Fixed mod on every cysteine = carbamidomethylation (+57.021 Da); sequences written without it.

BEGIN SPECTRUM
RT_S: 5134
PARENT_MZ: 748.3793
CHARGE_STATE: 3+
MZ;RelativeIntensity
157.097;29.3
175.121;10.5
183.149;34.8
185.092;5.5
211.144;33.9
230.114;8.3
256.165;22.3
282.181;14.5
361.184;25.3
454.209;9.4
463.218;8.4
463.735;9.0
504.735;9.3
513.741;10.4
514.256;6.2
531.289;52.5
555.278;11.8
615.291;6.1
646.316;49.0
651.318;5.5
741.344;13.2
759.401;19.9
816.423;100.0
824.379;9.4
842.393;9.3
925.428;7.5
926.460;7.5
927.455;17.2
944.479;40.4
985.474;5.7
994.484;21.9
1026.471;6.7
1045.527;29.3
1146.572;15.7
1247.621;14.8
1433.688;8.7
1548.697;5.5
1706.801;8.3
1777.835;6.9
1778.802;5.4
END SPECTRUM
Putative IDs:
* GVVPIAGTDGETTTQGLDGLGER (confident)
Modifications: none | Chemical formula: C93H155N27O37 | Calculated monoisotopic mass: 2242.1077 Da | Mass error: +3.7 ppm | Bonds covered: 14 of 22 | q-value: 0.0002 | Protein match: Fructose-bisphosphate aldolase (RvY_13880, A0A1D1VR71)
Peak annotations: 157.097 b2; 175.121 y1; 183.149 int(PI-CO); 211.144 int(PI); 230.114 int(TQ); 256.165 b3; 282.181 int(PIA); 361.184 y3; 463.735 y9-H2O^2+; 531.289 y5; 555.278 int(PIAGTD); 646.316 y6; 759.401 y7; 816.423 y8; 927.455 y9-NH3; 944.479 y9; 985.474 y20-H2O^2+; 994.484 y20^2+; 1045.527 y10; 1146.572 y11; 1247.621 y12; 1433.688 y14; 1777.835 y18

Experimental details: The study's record names Ramazzottius varieornatus and Hypsibius exemplaris. The sample: material: storage cells; treatment: starved 48 h. Cleavage enzyme: trypsin. Acquisition details: instrument Orbitrap Exploris 480, fragmentation HCD.